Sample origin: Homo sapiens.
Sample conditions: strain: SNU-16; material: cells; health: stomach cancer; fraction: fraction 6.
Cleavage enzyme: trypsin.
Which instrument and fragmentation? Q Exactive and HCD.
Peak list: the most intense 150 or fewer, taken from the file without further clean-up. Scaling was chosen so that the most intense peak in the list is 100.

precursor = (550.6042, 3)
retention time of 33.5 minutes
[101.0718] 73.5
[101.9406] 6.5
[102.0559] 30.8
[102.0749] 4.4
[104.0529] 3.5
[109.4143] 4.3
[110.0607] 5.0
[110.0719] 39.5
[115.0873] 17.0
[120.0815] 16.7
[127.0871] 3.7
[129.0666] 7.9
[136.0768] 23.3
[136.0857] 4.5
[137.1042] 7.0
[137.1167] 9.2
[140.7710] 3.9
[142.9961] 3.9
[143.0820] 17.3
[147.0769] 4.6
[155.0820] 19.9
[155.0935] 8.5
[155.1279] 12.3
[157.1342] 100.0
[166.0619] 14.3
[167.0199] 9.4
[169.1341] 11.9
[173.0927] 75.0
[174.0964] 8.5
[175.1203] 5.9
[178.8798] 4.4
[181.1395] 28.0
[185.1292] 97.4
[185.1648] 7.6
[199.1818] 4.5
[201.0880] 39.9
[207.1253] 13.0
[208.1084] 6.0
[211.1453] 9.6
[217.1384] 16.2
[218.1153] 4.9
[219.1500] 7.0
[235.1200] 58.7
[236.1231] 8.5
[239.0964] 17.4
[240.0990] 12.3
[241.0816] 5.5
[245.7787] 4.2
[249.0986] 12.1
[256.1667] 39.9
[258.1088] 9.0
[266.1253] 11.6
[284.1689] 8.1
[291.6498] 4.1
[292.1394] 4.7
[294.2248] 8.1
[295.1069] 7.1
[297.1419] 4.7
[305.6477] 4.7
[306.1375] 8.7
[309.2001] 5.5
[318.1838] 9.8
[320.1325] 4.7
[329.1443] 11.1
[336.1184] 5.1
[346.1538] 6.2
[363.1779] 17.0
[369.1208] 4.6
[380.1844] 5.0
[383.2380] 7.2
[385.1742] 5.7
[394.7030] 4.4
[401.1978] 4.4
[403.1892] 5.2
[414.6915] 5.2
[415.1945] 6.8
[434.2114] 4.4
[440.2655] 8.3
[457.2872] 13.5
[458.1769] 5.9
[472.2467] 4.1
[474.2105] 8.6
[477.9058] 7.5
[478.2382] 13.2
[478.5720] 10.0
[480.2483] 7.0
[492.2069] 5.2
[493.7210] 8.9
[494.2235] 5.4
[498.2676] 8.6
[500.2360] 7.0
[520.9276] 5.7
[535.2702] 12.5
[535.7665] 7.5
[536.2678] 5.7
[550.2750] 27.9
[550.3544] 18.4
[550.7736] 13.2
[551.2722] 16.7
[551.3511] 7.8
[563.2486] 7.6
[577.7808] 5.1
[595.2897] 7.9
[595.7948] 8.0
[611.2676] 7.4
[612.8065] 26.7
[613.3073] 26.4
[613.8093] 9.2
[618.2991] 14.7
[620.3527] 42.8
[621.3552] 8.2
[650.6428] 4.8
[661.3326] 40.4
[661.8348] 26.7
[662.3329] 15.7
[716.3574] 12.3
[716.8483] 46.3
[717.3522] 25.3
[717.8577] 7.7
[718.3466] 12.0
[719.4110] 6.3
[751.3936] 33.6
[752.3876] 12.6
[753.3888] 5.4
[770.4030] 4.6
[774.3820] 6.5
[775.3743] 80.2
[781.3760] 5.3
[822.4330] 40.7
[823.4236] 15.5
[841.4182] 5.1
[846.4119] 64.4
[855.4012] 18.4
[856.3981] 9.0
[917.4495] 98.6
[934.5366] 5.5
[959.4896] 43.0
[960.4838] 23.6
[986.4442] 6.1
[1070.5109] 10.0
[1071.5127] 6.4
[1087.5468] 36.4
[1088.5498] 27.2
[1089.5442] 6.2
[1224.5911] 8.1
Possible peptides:
1) AEQPHQHAMYYLR(+6) [firm]
Theoretical neutral mass: 1648.7876 Da; Intensity explained: 39%; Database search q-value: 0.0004; Protein: Insulin-degrading enzyme (IDE, P14735); Measured neutral mass: 1648.791 Da; Residues the ladder does not order: A1-E2
Peak identities: a2+ 173.0927, imm Q 101.0718, y11-NH3++ 716.8483, y7+ 959.4896, y4+ 620.3527, y6+ 822.4330, y10++ 661.3326, b2+ 201.0880, imm H 110.0719, y8+ 1087.5468, y5+ 751.3936, imm E 102.0559, y1+ 181.1395, y8+ 13C 1088.5498, y10++ 13C 661.8348, y9++ 612.8065, y9++ 13C 613.3073, y11-NH3++ 13C 717.3522, imm Y 136.0768, internal QPH 363.1779, y10++ 13C2 662.3329, y3+ 457.2872, b3+ 329.1443, y8-NH3+ 1070.5109, y9++ 13C2 613.8093, a2+ 13C 174.0964, y3-NH3+ 440.2655, y4+ 13C 621.3552, y2+ 294.2248, y11-NH3++ 13C2 717.8577, internal PHQH 500.2360, y7++ 480.2483, y8-NH3+ 13C 1071.5127, y8+ 13C2 1089.5442, internal MYY 458.1769, y12-NH3++ 781.3760, b7++ 414.6915, imm Q 13C 102.0749, imm M 104.0529